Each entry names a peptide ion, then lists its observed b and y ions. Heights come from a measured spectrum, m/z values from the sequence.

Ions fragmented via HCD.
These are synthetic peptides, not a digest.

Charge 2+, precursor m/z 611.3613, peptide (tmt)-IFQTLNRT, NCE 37
120.066|6.0 = y1
276.167|12.0 = y2
343.254|100.0 = b1
390.210|10.0 = y3
490.323|49.0 = b2
503.294|17.0 = y4
551.832|48.0 = b7^2
604.341|19.0 = y5
618.381|70.0 = b3
719.429|84.0 = b4
732.400|22.0 = y6
832.513|29.0 = b5
879.468|83.0 = y7
946.556|22.0 = b6

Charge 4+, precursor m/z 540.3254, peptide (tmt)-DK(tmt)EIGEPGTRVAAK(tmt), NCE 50
345.197|100.0 = b1
351.731|15.0 = b2^2
376.276|89.0 = y1
387.263|5.0 = y5^2
416.252|88.0 = b3^2
447.313|62.0 = y2
472.794|22.0 = b4^2
501.305|54.0 = b5^2
514.824|63.0 = y8^2
518.350|76.0 = y3
565.827|64.0 = b6^2
614.353|13.0 = b7^2
617.418|37.0 = y4
642.864|16.0 = b8^2
693.387|9.0 = b9^2
728.920|7.0 = y12^2
831.498|8.0 = b3
856.491|7.0 = b12^2
1001.603|6.0 = b5
1028.641|6.0 = y8

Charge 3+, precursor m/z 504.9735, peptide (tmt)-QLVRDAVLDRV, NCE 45
118.086|9.0 = y1
274.187|56.0 = y2
358.229|100.0 = b1
363.745|7.0 = b4^2
389.214|4.0 = y3
421.258|50.0 = b5^2
456.777|26.0 = b6^2
471.313|76.0 = b2
502.298|40.0 = y4
506.311|37.0 = b7^2
521.804|6.0 = y9^2
562.853|11.0 = b8^2
570.381|29.0 = b3
601.367|12.0 = y5
620.367|37.0 = b9^2
672.404|20.0 = y6
787.431|11.0 = y7
1011.615|6.0 = b7

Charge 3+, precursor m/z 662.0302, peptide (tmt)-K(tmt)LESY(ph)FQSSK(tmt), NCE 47
232.158|1.0 = y2^2
294.218|57.0 = b1^2
350.760|26.0 = b2^2
376.276|60.0 = y1
415.281|100.0 = b3^2
458.797|65.0 = b4^2
463.308|57.0 = y2
550.340|76.0 = y3
580.312|12.0 = b5^2
587.428|35.0 = b1
653.846|5.0 = b6^2
678.398|25.0 = y4
700.512|7.0 = b2
825.467|13.0 = y5
829.555|12.0 = b3
916.587|7.0 = b4
1155.528|2.0 = y7

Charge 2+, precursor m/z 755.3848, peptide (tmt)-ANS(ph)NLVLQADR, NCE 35
175.119|100.0 = y1
290.146|8.0 = y2
301.207|34.0 = b1
361.183|10.0 = y3
415.250|23.0 = b2
489.242|12.0 = y4
602.326|22.0 = y5
696.292|4.0 = b4
701.394|19.0 = y6
809.376|12.0 = b5
814.478|9.0 = y7
908.444|9.0 = b6
928.521|16.0 = y8
1021.528|4.0 = b7
1149.587|2.0 = b8
1220.624|2.0 = b9
1335.651|3.0 = b10

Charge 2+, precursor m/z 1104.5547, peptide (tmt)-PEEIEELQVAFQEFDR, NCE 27
175.119|100.0 = y1
290.146|3.7 = y2
437.214|25.9 = y3
456.266|37.0 = b2
566.257|11.1 = y4
585.308|48.1 = b3
694.315|14.8 = y5
698.392|40.7 = b4
827.435|37.0 = b5
841.384|18.5 = y6
912.421|40.7 = y7
956.477|37.0 = b6
1011.489|18.5 = y8
1069.562|40.7 = b7
1139.548|25.9 = y9
1197.620|29.6 = b8
1252.632|22.2 = y10
1296.688|29.6 = b9
1367.726|14.8 = b10
1381.675|14.8 = y11
1510.717|14.8 = y12
1623.801|11.1 = y13
1752.844|7.4 = y14